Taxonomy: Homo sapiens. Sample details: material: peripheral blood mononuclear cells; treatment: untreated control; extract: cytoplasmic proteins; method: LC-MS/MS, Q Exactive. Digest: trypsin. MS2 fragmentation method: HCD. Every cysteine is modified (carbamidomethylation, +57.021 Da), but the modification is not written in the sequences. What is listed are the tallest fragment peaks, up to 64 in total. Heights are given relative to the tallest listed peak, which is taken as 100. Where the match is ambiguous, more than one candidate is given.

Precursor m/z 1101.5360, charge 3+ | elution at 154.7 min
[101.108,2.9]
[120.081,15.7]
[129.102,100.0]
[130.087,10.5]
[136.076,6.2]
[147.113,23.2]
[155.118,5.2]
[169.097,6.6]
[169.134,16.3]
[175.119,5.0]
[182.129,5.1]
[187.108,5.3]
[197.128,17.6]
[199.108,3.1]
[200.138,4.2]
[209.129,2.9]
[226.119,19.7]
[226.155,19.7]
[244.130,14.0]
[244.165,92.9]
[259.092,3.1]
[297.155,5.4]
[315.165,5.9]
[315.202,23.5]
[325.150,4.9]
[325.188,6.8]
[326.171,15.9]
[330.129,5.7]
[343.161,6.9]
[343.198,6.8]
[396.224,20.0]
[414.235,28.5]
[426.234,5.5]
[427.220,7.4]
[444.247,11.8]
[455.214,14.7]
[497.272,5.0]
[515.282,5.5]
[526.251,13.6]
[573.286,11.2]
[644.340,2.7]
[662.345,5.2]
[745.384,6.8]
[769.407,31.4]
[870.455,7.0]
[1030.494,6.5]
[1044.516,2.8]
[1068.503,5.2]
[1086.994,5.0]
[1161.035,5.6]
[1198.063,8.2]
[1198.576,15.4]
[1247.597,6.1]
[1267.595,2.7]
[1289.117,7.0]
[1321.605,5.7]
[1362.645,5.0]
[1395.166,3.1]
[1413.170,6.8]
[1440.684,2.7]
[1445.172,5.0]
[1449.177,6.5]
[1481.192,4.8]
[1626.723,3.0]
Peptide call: VDKATFM[Oxidation]VGSYGPRPEEYEFLTPVEEAPK (firm)
Formula: C150H224N34O48S; Precursor mass error: +0.3 ppm; Protein: Rho GDP-dissociation inhibitor 2 (ARHGDIB, P52566); Position in protein: 136-164; Precursor neutral mass: 3301.586 Da; Order not fixed by the main ion series: V1-K3, G9-Y11, G12-E19, F20-L21, P23-V24
Interpreted peaks:
[101.108,2.9] = imm(K)
[120.081,15.7] = imm(F)
[129.102,100.0] = y1-H2O
[130.087,10.5] = y1-NH3
[136.076,6.2] = imm(Y)
[147.113,23.2] = y1
[155.118,5.2] = none
[169.097,6.6] = int(AP)
[169.134,16.3] = int(PV-CO)
[175.119,5.0] = none
[182.129,5.1] = none
[187.108,5.3] = a2
[197.128,17.6] = int(PV)
[199.108,3.1] = b4-NH3++
[200.138,4.2] = int(KA)
[209.129,2.9] = none
[226.119,19.7] = none
[226.155,19.7] = y2-H2O
[244.130,14.0] = int(DK)
[244.165,92.9] = y2
[259.092,3.1] = int(EE)
[297.155,5.4] = none
[315.165,5.9] = int(DKA)
[315.202,23.5] = y3
[325.150,4.9] = none
[325.188,6.8] = b3-H2O
[326.171,15.9] = b3-NH3
[330.129,5.7] = int(EEA)
[343.161,6.9] = none
[343.198,6.8] = b3
[396.224,20.0] = b4-H2O
[414.235,28.5] = b4
[426.234,5.5] = y4-H2O
[427.220,7.4] = y4-NH3
[444.247,11.8] = y4
[455.214,14.7] = int(PVEE)
[497.272,5.0] = b5-H2O
[515.282,5.5] = b5
[526.251,13.6] = int(PVEEA)
[573.286,11.2] = y5
[644.340,2.7] = b6-H2O
[662.345,5.2] = b6
[745.384,6.8] = b7-CH4SO
[769.407,31.4] = y7
[870.455,7.0] = y8
[1030.494,6.5] = none
[1044.516,2.8] = y18++
[1068.503,5.2] = none
[1086.994,5.0] = b19++
[1161.035,5.6] = none
[1198.063,8.2] = y21++
[1198.576,15.4] = none
[1247.597,6.1] = y22++
[1267.595,2.7] = b22++
[1289.117,7.0] = none
[1321.605,5.7] = none
[1362.645,5.0] = none
[1395.166,3.1] = none
[1413.170,6.8] = none
[1440.684,2.7] = none
[1445.172,5.0] = y25++
[1449.177,6.5] = none
[1481.192,4.8] = none
[1626.723,3.0] = none